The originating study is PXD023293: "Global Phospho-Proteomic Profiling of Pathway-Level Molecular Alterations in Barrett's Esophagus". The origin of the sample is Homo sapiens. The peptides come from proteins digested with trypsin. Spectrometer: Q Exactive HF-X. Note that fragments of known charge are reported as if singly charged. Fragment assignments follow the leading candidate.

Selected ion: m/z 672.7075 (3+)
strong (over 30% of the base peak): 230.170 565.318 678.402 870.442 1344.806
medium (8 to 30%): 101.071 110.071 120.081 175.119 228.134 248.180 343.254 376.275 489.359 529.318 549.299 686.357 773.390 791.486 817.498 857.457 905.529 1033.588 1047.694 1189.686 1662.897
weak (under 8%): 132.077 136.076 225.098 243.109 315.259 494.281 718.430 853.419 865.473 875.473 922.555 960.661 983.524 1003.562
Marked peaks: y1 +R at 175.119, y5 at 549.299, y6 +H at 686.357, y7 +S at 773.390, y8 +P at 870.442, y9 +I at 983.524, b2 +[TMT6plex]-YT at 494.281, b3 +A at 565.318, b4 +I at 678.402, b5 +L at 791.486, b6 +N at 905.529, b7 +Q at 1033.588, y8-17 at 853.419, internal SH at 225.098, internal LN at 228.134, internal NQ at 243.109, imm(Q) at 101.071, imm(H) at 110.071, imm(Y) at 136.076, whole tag at 230.170
Plausible peptides:
  [TMT6plex]-YTAILNQIPSHSSSIR (confident)
Calculated monoisotopic mass: 2015.1003 Da
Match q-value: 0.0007
Protein match: Collagen alpha-1(XIV) chain (COL14A1, Q05707)
Organism: Homo sapiens
Neutral mass: 2015.101 Da